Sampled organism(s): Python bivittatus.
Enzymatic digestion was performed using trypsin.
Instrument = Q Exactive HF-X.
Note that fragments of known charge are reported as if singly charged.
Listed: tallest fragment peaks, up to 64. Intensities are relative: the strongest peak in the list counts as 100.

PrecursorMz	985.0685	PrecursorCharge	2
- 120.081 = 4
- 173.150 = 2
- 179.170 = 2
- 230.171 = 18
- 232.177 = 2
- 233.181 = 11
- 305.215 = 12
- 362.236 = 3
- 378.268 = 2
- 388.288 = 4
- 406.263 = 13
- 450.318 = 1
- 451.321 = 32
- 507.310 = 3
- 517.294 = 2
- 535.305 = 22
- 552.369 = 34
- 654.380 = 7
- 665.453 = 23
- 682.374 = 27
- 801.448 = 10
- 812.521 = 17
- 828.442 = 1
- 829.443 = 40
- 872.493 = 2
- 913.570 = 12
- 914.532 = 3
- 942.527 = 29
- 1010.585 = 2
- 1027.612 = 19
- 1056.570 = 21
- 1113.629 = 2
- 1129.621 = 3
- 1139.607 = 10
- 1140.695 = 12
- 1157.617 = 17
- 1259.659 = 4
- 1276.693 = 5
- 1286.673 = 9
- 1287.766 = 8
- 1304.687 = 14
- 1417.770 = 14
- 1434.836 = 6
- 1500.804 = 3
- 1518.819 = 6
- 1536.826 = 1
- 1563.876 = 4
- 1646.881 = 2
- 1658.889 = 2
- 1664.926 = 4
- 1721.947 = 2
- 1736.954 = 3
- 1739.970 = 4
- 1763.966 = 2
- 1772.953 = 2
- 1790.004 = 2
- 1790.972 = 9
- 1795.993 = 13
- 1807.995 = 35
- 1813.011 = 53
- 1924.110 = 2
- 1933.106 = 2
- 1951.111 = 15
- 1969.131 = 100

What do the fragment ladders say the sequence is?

Taking the precursor at m/z 985.0685 with its charge of 2+, we get a neutral mass of 1968.122 Da.

y series read C-terminus first; origin at water plus a proton (19.018):
y1 451.321: +432.303 = K(+304.21)
y2 552.369: +101.048 = T
y3 665.453: +113.084 = L/I
y4 812.521: +147.068 = F
y5 913.570: +101.049 = T
y6 1027.612: +114.042 = N
y7 1140.695: +113.083 = L/I
y8 1287.766: +147.071 = F
y9 1434.836: +147.070 = F
y10 1563.876: +129.040 = E
Final y -> MH+: 405.25 = T with the terminal +304.21

Series: b; read from: N-terminus; start: a proton (1.007):
b1 406.263: +405.256 = T with the terminal +304.21
b2 535.305: +129.042 = E
b3 682.374: +147.069 = F
b4 829.443: +147.069 = F
b5 942.527: +113.084 = L/I
b6 1056.570: +114.043 = N
b7 1157.617: +101.047 = T
b8 1304.687: +147.070 = F
b9 1417.770: +113.083 = L/I
b10 1518.819: +101.049 = T
The gap from the last b ion to the whole peptide (MH+, less water) is 432.30, which corresponds to K(+304.21)

The peptide [TMTpro]-TEFFLNTFLTK[TMTpro] is the match, with a theoretical mass of 1968.122 Da. The steps do not tell L from I, so the letters chosen there are not shown by the ladders.

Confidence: 0.99
Fragment ions: prec = 1969.131, b4 = 829.443, y2 = 552.369, y1 = 451.321, b5 = 942.527, b3 = 682.374, y3 = 665.453, b2 = 535.305, b6 = 1056.570, y6 = 1027.612, b7 = 1157.617, y4 = 812.521, b8 = 1304.687, b9 = 1417.770, b1 = 406.263, y7 = 1140.695, y5 = 913.570, cleaved tag = 305.215, a4 = 801.448, b7-H2O = 1139.607, b8-H2O = 1286.673, y8 = 1287.766, a3 = 654.380, y9 = 1434.836, b10 = 1518.819, a8 = 1276.693, immonium F = 120.081, y10 = 1563.876, a5 = 914.532, a7 = 1129.621, a2 = 507.310, b10-H2O = 1500.804, a1 = 378.268, y6-NH3 = 1010.585, b2-H2O = 517.294